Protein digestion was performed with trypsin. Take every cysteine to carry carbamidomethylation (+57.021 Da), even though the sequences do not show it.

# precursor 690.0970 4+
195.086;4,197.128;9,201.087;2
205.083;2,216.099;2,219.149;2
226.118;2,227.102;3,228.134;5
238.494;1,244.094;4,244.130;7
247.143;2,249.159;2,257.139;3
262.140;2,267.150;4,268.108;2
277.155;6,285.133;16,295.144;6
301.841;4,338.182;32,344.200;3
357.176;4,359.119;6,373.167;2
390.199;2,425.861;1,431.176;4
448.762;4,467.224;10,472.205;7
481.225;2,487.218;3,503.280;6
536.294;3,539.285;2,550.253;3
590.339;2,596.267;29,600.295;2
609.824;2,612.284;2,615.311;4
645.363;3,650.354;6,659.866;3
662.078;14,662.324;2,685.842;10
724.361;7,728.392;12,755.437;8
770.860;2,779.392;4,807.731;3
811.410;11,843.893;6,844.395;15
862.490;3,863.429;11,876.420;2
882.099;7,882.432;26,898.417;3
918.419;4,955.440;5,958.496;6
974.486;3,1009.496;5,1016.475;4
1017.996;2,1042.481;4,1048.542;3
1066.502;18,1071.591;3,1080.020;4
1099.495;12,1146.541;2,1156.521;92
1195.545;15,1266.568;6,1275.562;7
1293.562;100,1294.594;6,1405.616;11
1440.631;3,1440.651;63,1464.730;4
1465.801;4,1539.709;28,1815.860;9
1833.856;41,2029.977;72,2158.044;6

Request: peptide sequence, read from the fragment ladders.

Precursor m/z = 690.0970, charge = 4+, neutral mass = 2756.359 Da.

y series, read from the C-terminus, starting from water plus a proton (19.018):
y2 338.182: +319.164 = a gap consistent with R + Y
y3 467.224: +129.042 = E
y4 596.267: +129.043 = E
y5 724.361: +128.094 = K
y7 898.417: +174.056 = a gap consistent with S + S
y8 955.440: +57.023 = G
y9 1042.481: +87.041 = S
y10 1099.495: +57.014 = G
y11 1156.521: +57.026 = G
y12 1293.562: +137.041 = H
y14 1539.709: +246.147 = a gap consistent with F + V
y16 1833.856: +294.147 = a gap consistent with F + F
y18 2029.977: +196.121 = a gap consistent with P + V
From the final y ion to the whole peptide (MH+): 727.39 = an unread stretch

In the b series, reading runs from the N-terminus and begins at a proton (1.007):
b ion 228.134: +227.127 = a gap consistent with A + R, or L/I + N, or Q + V
b ion 357.176: +129.042 = E
b ion 472.205: +115.029 = D
b ion 600.295: +128.090 = K
b ion 728.392: +128.097 = K
b ion 1071.591: +343.199 = an unread stretch

Joining the ladders at b 1071.591 and y 1833.856: 147.07 = F
Joining the ladders at b 1071.591 and y 1539.709: 147.07 = F

Putting the steps together: [227.127]EDKK[196.121]FF[246.147]HGGSG[174.056]KEE[319.164]. This is not a full sequence.

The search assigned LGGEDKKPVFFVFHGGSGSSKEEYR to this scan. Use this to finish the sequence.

LGG accounts for the 227.127 gap (calc. 227.127).
PV accounts for the 196.121 gap (calc. 196.121).
VF accounts for the 246.147 gap (calc. 246.137).
SS accounts for the 174.056 gap (calc. 174.064).
YR accounts for the 319.164 gap (calc. 319.164).
Peptide mass: 2756.356 Da (calculated).

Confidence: 99%
Peak identities: 195.086: int(HG), 197.128: int(PV), 219.149: int(VF-CO), 228.134: b3, 244.094: int(GGE), 244.130: int(DK), 247.143: int(VF), 257.139: int(FH-CO), 267.150: int(FF-CO), 285.133: int(FH), 295.144: int(FF), 338.182: y2, 357.176: b4, 359.119: int(GGED), 467.224: y3, 472.205: b5, 536.294: b10^2, 550.253: y10^2, 596.267: y4, 600.295: b6, 609.824: b11^2, 650.354: b12-H2O^2, 685.842: prec-NH3^4, 724.361: y5, 728.392: b7, 843.893: y15^2, 882.099: y24^3, 898.417: y7, 955.440: y8, 1042.481: y9, 1071.591: b10, 1099.495: y10, 1156.521: y11, 1275.562: y12-H2O, 1293.562: y12, 1440.651: y13, 1539.709: y14, 1815.860: y16-H2O, 1833.856: y16, 2029.977: y18, 2158.044: y19
Apparently also in the isolation window: IAEGTEEFIQDK, 2+, precursor 690.34. Ions: 262.140: y2, 390.199: y3, 503.280: y4, 779.392: y6, 1066.502: y9, 1195.545: y10